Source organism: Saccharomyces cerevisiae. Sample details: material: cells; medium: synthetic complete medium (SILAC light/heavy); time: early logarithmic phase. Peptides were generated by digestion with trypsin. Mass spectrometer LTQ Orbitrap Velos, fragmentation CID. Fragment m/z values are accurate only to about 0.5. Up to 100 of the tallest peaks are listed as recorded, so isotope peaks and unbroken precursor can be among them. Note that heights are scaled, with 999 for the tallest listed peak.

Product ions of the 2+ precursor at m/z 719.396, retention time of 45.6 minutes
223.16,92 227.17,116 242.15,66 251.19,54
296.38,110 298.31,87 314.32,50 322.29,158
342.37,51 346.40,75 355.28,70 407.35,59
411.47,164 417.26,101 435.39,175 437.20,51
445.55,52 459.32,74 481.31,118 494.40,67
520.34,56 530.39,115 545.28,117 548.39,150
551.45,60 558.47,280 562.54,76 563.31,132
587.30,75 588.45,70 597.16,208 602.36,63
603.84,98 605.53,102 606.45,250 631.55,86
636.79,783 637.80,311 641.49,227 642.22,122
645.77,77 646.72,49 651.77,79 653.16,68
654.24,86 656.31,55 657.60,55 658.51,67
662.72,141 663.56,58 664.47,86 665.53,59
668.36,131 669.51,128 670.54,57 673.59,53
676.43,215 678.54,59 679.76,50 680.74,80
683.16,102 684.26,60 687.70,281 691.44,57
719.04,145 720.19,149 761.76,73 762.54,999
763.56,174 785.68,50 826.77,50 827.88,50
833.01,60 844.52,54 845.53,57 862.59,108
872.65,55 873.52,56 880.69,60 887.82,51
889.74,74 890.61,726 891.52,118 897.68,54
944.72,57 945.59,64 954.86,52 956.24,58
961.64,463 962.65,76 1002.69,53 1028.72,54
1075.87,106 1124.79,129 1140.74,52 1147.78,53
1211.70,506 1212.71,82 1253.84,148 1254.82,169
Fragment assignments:
227.17: b2
296.38: b3-H2O
298.31: y2
314.32: b3
411.47: y3
459.32: b4-H2O
481.31: y8++
520.34: a5
530.39: b5-H2O
548.39: b5
558.47: y4
606.45: y10++
658.51: b6-H2O
676.43: b6
762.54: y6
763.56: y6 isotope
862.59: b8-H2O
873.52: y7-NH3
880.69: b8
890.61: y7
891.52: y7 isotope
961.64: y8
962.65: y8 isotope
1124.79: y9
1140.74: b10
1211.70: y10
1212.71: y10 isotope
1253.84: b11
Assignment: IISYAQGFM(ox)LIR(+10)
Match probability: 0.99
PTMs: oxidation on M9 and a heavy SILAC label on R12; Calculated mass: 1436.7725 Da; Share of listed intensity explained: 44%; Cleavages seen: 9 of 11; Residues whose order the peaks leave open: G7-F8